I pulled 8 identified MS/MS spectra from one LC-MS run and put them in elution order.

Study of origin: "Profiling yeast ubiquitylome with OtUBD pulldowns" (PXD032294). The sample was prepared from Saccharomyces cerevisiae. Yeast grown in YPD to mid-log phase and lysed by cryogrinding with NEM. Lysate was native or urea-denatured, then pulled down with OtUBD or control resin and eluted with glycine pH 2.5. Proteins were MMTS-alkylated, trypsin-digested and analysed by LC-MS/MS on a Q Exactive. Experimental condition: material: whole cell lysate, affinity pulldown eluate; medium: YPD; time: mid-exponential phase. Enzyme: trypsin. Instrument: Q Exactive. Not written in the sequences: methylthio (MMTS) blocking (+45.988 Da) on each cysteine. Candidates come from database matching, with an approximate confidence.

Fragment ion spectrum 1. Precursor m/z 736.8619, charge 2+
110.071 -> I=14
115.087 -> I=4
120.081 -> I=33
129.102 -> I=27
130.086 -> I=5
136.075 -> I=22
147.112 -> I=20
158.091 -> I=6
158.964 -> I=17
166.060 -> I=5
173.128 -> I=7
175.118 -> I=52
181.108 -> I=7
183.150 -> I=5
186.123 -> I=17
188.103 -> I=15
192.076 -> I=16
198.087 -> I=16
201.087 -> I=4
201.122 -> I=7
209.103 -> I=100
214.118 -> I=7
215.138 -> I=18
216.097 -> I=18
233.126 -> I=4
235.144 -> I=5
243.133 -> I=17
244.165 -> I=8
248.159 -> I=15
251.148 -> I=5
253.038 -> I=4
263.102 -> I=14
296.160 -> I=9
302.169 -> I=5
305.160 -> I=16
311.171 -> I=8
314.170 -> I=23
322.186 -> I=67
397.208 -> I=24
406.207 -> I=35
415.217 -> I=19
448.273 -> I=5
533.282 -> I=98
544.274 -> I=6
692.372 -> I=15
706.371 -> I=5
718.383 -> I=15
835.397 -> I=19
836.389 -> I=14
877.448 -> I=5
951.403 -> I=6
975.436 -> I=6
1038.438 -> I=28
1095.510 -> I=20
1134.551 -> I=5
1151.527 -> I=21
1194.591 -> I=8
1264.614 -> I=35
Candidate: AHLLSDSTDPFNR - 99%
Mods: none; Intensity explained: 49%; Measured neutral mass: 1471.709 Da
Peaks accounted for:
175.118 → y1 +R
533.282 → y4 +PFN
836.389 → y7 +STD
951.403 → y8 +D
1038.438 → y9 +S
1151.527 → y10 +L
1264.614 → y11 +L
209.103 → b2 +AH
322.186 → b3 +L
158.091 → y1-NH3
181.108 → a2
173.128 → int(LS-CO)
201.122 → int(LS)
251.148 → int(HL)
110.071 → imm. H
120.081 → imm. F

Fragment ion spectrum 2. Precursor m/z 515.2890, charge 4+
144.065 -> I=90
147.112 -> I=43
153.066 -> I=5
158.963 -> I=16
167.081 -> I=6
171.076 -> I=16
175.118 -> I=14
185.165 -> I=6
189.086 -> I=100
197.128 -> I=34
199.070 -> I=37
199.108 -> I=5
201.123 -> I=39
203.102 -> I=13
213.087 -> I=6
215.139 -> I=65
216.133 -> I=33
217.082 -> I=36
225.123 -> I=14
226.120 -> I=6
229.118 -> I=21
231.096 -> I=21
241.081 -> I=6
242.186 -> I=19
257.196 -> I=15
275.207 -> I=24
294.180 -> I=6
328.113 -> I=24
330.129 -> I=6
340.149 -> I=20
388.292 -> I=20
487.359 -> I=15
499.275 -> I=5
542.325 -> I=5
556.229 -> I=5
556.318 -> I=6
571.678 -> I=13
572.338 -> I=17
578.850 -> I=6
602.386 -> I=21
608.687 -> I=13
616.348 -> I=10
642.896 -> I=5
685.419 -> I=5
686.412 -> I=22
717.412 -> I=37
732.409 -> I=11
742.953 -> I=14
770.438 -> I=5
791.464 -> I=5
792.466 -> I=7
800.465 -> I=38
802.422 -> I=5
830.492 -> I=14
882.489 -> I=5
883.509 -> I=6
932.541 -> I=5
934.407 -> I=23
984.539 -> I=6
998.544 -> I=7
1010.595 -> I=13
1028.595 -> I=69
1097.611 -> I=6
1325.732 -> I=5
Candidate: DTEIDLSKKPTLDDVLKK - 99%
Mods: none; Intensity explained: 68%; Measured neutral mass: 2057.127 Da
Peaks accounted for:
147.112 → y1 +K
275.207 → y2 +K
388.292 → y3 +L
487.359 → y4 +V
602.386 → y5 +D
717.412 → y6 +D
830.492 → y7 +L
1028.595 → y9 +PT
578.850 → y10^2 +K
642.896 → y11^2 +K
686.412 → y12^2 +S
742.953 → y13^2 +L
800.465 → y14^2 +D
571.678 → y15^3 +I
217.082 → b2 +DT
257.196 → y2-H2O
791.464 → y14-H2O^2
199.070 → b2-H2O
328.113 → b3-H2O
189.086 → a2
197.128 → int(TL-H2O)
199.108 → int(PT)
201.123 → int(LS)
203.102 → int(TE-CO)
213.087 → int(TE-H2O)
215.139 → int(TL)
216.133 → int(SK)
229.118 → int(ID)
231.096 → int(TE)
242.186 → int(LK)
330.129 → int(DDV)

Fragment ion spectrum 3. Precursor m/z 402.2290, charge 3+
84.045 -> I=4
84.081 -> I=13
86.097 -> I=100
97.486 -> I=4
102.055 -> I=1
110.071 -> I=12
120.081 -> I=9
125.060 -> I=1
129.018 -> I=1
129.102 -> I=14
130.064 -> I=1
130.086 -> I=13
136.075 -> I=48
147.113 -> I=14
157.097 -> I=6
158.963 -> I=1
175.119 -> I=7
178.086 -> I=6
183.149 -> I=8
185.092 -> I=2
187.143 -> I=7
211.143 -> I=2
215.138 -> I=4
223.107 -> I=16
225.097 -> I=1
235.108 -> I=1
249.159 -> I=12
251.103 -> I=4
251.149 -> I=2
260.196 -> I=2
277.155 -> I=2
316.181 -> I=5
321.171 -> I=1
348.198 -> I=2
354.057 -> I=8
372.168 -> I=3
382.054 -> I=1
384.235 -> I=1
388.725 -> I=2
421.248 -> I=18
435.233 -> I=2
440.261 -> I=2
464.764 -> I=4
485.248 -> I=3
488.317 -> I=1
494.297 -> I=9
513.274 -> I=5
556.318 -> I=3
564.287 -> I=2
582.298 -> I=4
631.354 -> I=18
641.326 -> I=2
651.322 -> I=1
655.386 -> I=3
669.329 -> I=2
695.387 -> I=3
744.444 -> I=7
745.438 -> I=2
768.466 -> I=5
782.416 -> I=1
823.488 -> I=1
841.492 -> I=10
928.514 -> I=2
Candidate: IYSPLHSFIK - 99%
Mods: none; Intensity explained: 83%; Measured neutral mass: 1203.665 Da
Peaks accounted for:
147.113 → y1 +K
260.196 → y2 +I
494.297 → y4 +SF
631.354 → y5 +H
316.181 → y5^2
744.444 → y6 +L
841.492 → y7 +P
421.248 → y7^2
928.514 → y8 +S
464.764 → y8^2
277.155 → b2 +IY
129.102 → y1-H2O
130.086 → y1-NH3
823.488 → y7-H2O
556.318 → b5-H2O
249.159 → a2
157.097 → int(SP-CO)
183.149 → int(PL-CO)
185.092 → int(SP)
211.143 → int(PL)
223.107 → int(YS-CO)
225.097 → int(HS)
235.108 → int(SF)
251.103 → int(YS)
251.149 → int(LH)
372.168 → int(HSF)
435.233 → int(SPLH)
485.248 → int(LHSF)
582.298 → int(PLHSF)
695.387 → int(PLHSFI)
84.081 → imm. K-NH3
86.097 → imm. L/I
110.071 → imm. H
120.081 → imm. F
136.075 → imm. Y

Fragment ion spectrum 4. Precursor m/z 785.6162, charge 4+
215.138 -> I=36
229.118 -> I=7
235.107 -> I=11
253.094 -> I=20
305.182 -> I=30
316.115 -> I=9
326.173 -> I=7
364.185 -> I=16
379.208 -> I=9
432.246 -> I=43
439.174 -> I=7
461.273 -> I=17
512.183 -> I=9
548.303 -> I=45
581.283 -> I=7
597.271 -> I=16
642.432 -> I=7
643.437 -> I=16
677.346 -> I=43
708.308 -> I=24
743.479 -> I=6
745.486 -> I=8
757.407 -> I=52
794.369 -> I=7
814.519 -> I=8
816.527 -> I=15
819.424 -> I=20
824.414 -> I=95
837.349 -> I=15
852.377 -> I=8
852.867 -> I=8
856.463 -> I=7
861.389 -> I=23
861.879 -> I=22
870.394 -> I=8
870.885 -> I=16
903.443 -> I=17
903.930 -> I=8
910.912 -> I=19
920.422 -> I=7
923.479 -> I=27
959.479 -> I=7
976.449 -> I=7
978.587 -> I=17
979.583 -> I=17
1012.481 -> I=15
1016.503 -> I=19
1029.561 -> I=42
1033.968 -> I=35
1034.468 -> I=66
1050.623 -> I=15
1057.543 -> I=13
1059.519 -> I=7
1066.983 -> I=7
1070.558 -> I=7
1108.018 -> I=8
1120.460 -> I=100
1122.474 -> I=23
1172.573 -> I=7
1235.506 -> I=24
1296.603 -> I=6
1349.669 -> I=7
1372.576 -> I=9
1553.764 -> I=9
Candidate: ITVDEALEHPYLSIWHDPADEPVCSEK - 90%
Mods: only the fixed ones; Intensity explained: 24%; Measured neutral mass: 3138.436 Da
Peaks accounted for:
512.183 → y4
708.308 → y6 +PV
837.349 → y7 +E
1120.460 → y10 +PAD
1235.506 → y11 +D
1372.576 → y12 +H
861.389 → y22^3
215.138 → b2 +IT
870.885 → y15-H2O^2
316.115 → int(DEA)
326.173 → int(EPV)
364.185 → int(YLS)
439.174 → int(WHD)

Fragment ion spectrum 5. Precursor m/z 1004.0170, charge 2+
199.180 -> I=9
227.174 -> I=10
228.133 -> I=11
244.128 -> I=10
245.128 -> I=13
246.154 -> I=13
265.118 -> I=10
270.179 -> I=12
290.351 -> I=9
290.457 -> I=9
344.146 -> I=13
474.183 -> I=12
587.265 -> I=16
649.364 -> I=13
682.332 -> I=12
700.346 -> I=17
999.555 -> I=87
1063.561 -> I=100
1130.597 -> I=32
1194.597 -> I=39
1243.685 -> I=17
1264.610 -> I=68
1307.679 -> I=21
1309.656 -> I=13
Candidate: LLDDSGVIMPGM[Oxidation]IFQNLK - 90%
Mods: oxidation on M12; Intensity explained: 69%; Measured neutral mass: 2006.019 Da
Peaks accounted for:
649.364 → y5
1063.561 → y9
1194.597 → y10 +M
1307.679 → y11 +I
227.174 → b2 +LL
700.346 → b7
999.555 → y9-CH4SO
1130.597 → y10-CH4SO
1243.685 → y11-CH4SO
682.332 → b7-H2O
199.180 → a2
244.128 → int(SGV)
270.179 → int(GVI)
344.146 → int(LDD)

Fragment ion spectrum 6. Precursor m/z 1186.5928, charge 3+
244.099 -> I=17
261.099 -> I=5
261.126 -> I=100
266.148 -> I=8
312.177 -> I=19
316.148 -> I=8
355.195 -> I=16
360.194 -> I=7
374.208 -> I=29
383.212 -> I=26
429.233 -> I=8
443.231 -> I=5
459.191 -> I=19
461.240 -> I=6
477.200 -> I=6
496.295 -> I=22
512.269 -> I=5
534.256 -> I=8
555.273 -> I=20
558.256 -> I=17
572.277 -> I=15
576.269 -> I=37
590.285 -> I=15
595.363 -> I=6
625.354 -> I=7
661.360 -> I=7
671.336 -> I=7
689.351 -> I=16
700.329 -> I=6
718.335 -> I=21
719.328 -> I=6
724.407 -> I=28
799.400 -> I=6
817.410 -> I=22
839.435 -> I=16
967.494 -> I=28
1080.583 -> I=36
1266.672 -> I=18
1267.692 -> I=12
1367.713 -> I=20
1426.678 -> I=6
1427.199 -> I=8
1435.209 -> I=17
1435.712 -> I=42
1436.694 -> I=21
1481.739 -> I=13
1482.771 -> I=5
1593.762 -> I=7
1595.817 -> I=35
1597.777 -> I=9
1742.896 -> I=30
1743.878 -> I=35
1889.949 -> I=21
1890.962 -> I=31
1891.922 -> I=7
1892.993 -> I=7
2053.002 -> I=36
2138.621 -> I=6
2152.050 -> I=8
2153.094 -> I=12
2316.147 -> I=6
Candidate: IM[Oxidation]ISEVPSVAAEYVYFFNNTSVIQDEVLAHR - 99%
Mods: oxidation on M2; Intensity explained: 68%; Measured neutral mass: 3556.757 Da
Peaks accounted for:
312.177 → y2 +HR
383.212 → y3 +A
496.295 → y4 +L
595.363 → y5 +V
724.407 → y6 +E
839.435 → y7 +D
967.494 → y8 +Q
1080.583 → y9 +I
1266.672 → y11 +SV
1367.713 → y12 +T
1595.817 → y14 +NN
1742.896 → y15 +F
1889.949 → y16 +F
2053.002 → y17 +Y
2152.050 → y18 +V
1435.209 → y25^2
261.126 → b2 +IM[Oxidation]
374.208 → b3 +I
461.240 → b4 +S
590.285 → b5 +E
689.351 → b6 +V
1426.678 → y25-NH3^2
443.231 → b4-H2O
572.277 → b5-H2O
625.354 → b6-CH4SO
671.336 → b6-H2O
661.360 → a6
316.148 → int(SEV)
355.195 → int(PSVA)
429.233 → int(ISEV)
477.200 → int(M[Oxidation]ISE)
555.273 → int(PSVAAE)
1435.712 → y25^2 iso1
1890.962 → y16 iso1

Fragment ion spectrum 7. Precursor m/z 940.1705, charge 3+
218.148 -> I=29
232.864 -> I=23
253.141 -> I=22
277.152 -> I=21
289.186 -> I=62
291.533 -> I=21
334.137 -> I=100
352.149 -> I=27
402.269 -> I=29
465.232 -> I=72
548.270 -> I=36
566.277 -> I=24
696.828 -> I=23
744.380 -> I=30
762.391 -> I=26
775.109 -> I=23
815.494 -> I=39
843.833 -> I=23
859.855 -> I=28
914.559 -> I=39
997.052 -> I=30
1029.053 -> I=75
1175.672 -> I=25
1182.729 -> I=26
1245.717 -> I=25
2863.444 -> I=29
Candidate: TSYITPVPGGVGPM[Oxidation]TVAM[Oxidation]LVSNVLLAAK - 90%
Mods: oxidation on M14 and oxidation on M18; Intensity explained: 73%; Measured neutral mass: 2817.490 Da
Peaks accounted for:
218.148 → y2 +AK
289.186 → y3 +A
402.269 → y4 +L
815.494 → y8
914.559 → y9 +V
1245.717 → y12 +AM[Oxidation]L
1029.053 → y21^2
352.149 → b3 +TSY
465.232 → b4 +I
566.277 → b5 +T
762.391 → b7 +PV
997.052 → y21-CH4SO^2
334.137 → b3-H2O
548.270 → b5-H2O
744.380 → b7-H2O
277.152 → int(YI)

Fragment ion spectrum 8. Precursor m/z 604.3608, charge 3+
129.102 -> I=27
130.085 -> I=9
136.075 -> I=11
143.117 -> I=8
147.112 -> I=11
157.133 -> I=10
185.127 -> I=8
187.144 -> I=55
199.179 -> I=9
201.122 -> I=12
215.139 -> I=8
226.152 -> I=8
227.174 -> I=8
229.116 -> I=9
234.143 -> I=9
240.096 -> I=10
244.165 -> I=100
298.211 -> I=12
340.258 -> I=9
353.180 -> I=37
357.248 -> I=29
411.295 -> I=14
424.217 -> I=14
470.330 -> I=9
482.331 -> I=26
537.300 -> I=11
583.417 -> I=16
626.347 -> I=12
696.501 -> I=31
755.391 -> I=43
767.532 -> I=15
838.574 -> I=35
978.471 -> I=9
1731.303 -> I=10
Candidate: EQLAIAEFAAALLIIPK - 99%
Mods: none; Intensity explained: 76%; Measured neutral mass: 1810.061 Da
Peaks accounted for:
147.112 → y1 +K
244.165 → y2 +P
357.248 → y3 +I
470.330 → y4 +I
583.417 → y5 +L
696.501 → y6 +L
767.532 → y7 +A
838.574 → y8 +A
626.347 → b6
755.391 → b7 +E
129.102 → y1-H2O
130.085 → y1-NH3
226.152 → y2-H2O
240.096 → b2-H2O
353.180 → b3-H2O
424.217 → b4-H2O
537.300 → b5-H2O
157.133 → int(LA-CO)
185.127 → int(LA)
199.179 → int(LL-CO)
227.174 → int(LL)
298.211 → int(LAI)
340.258 → int(LLI)
411.295 → int(ALLI)